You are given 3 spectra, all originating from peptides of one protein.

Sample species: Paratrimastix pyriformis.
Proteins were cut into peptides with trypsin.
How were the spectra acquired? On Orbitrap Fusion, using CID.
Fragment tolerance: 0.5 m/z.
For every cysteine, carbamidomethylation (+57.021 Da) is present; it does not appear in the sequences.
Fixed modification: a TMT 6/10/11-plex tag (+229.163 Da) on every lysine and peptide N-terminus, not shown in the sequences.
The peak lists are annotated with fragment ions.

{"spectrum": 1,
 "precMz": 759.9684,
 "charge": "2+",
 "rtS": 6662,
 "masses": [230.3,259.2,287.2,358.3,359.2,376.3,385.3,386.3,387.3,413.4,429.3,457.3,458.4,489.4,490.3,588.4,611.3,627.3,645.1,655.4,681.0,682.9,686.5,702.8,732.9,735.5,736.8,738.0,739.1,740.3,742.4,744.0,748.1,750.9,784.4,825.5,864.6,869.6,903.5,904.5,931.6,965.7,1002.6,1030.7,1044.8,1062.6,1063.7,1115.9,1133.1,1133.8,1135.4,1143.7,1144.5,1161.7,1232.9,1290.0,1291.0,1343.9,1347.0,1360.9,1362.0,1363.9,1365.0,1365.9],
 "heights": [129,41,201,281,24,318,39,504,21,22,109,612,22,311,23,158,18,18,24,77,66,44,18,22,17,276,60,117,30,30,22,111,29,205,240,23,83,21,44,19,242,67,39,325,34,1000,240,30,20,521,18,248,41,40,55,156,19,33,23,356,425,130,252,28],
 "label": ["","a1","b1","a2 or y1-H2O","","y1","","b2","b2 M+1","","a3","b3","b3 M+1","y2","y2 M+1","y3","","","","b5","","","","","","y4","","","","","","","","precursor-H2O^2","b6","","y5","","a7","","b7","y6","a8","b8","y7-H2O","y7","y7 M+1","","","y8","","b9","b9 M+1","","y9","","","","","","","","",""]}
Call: GVAPTEFVLK
Match confidence: near certain, 99%
Also possible: none

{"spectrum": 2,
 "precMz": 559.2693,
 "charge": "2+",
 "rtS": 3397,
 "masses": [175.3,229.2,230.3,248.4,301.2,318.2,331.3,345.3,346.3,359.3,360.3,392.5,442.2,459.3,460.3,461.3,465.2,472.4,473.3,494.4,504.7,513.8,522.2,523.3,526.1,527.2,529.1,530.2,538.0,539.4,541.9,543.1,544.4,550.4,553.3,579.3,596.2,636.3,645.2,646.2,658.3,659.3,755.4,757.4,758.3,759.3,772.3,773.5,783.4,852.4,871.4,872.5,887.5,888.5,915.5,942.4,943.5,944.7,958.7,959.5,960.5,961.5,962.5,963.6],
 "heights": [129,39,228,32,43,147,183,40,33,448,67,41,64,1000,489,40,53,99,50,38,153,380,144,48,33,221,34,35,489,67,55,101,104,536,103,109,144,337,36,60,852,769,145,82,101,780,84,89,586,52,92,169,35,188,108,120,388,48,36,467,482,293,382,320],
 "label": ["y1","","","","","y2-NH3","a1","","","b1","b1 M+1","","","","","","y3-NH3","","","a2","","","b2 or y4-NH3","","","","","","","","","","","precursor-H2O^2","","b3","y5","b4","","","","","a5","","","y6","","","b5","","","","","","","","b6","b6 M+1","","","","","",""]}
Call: EYGGFCR
Match confidence: near certain, 99%
Also possible: none

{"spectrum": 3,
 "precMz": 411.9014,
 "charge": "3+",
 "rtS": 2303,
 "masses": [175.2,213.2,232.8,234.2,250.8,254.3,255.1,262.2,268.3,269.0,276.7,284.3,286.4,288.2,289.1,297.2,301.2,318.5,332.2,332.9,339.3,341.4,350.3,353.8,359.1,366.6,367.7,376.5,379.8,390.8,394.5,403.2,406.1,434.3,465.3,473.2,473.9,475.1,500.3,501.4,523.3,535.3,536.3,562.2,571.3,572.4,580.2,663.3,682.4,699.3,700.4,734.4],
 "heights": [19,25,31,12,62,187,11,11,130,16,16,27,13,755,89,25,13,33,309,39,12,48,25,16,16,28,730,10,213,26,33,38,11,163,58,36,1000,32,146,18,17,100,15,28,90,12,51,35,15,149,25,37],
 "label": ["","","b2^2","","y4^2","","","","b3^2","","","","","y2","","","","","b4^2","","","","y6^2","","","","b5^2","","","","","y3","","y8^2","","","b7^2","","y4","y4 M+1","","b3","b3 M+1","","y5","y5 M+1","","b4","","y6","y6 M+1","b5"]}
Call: HPAQAPDIR
Match confidence: near certain, 99%
Also possible: none

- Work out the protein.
  Uncharacterized protein (PAPYR_3933, A0ABQ8UN25).

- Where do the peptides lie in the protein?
  EYGGFCR (98-104), HPAQAPDIR (131-139), GVAPTEFVLK (231-240).

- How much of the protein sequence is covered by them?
  Covered: 26 of 461 residues = 6%.